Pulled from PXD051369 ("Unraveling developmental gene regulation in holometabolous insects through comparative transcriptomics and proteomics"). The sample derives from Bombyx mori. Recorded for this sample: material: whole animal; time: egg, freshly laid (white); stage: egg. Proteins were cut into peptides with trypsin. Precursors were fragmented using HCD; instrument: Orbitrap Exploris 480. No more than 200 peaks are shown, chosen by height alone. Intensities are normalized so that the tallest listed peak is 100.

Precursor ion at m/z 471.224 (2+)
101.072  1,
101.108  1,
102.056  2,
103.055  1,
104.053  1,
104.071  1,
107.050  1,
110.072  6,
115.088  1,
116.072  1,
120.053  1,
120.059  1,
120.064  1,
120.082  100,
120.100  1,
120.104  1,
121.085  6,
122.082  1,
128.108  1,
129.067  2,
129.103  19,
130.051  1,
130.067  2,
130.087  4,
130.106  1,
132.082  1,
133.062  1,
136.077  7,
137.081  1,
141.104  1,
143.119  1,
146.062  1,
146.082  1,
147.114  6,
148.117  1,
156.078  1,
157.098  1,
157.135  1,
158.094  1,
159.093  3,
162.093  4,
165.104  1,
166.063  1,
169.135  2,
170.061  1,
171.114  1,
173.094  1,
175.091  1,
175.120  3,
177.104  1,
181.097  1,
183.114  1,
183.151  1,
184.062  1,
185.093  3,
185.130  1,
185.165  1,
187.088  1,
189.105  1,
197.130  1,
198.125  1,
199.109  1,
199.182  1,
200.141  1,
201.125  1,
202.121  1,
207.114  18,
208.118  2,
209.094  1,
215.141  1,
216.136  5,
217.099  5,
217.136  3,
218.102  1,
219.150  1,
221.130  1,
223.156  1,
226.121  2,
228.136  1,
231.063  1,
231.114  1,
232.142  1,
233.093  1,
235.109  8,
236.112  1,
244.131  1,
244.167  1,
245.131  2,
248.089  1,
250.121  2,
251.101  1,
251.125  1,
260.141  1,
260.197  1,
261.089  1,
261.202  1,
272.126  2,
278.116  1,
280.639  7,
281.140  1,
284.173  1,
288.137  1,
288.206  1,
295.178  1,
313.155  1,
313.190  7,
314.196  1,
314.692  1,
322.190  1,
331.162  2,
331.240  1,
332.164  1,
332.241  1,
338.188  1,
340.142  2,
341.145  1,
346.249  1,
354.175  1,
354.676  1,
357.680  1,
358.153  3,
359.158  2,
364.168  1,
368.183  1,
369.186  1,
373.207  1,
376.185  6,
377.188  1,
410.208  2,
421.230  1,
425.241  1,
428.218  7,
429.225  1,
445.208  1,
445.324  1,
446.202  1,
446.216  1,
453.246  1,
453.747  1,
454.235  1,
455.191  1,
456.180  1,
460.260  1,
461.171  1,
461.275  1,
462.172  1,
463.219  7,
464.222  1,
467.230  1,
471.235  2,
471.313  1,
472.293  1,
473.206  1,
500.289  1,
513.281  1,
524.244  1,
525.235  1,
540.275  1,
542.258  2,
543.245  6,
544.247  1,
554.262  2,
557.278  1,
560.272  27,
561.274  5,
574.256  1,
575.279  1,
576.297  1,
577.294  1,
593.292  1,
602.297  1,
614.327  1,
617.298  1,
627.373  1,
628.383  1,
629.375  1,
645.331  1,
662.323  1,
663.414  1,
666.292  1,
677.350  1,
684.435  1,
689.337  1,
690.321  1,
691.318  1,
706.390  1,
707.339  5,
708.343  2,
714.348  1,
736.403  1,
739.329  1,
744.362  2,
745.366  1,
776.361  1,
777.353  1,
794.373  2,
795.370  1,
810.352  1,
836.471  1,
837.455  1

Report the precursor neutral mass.
940.433 Da = 2 × (m/z − 1.00728).

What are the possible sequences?
FSFPSKDN, probability 99%

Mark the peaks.
imm. F at 120.082; y5 at 560.272; a2 at 207.114; b2 at 235.109; int(PSKD) at 428.218; int(PSK) at 313.190; y4 at 463.219; y5 2+ at 280.639; y3 at 376.185; y5-NH3 at 543.245; imm. F iso1 at 121.085; y5 iso1 at 561.274; int(SK) at 216.136; b2-H2O at 217.099; y6 at 707.339; int(FP-CO) at 217.136; int(PS) at 185.093; y7 at 794.373; y5-H2O at 542.258; y5-NH3 2+ at 272.126; int(SKD) at 331.162; y6 iso1 at 708.343; a2 iso1 at 208.118; int(FP) at 245.131; y5-NH3 iso1 at 544.247; b3-H2O at 364.168; y6-NH3 at 690.321; int(PS-CO) at 157.098; y5 2+ iso1 at 281.140; y3 iso1 at 377.188; int(SK-H2O) at 198.125; y6 2+ at 354.175; int(PSKD) iso1 at 429.225; y4 iso1 at 464.222; int(PSK) iso1 at 314.196; int(KD) at 244.131; y1 at 133.062; int(FPSK) at 460.260; b2 iso1 at 236.112; int(SFP) at 332.164; y6-H2O at 689.337; int(PSK-H2O) at 295.178; y7 iso1 at 795.370; imm. K at 101.108; y4-H2O at 445.208; y2 at 248.089; y7-NH3 at 777.353; int(SKD-H2O) at 313.155; y2-NH3 at 231.063; y6 2+ iso1 at 354.676; y7-H2O at 776.361; b2-H2O iso1 at 218.102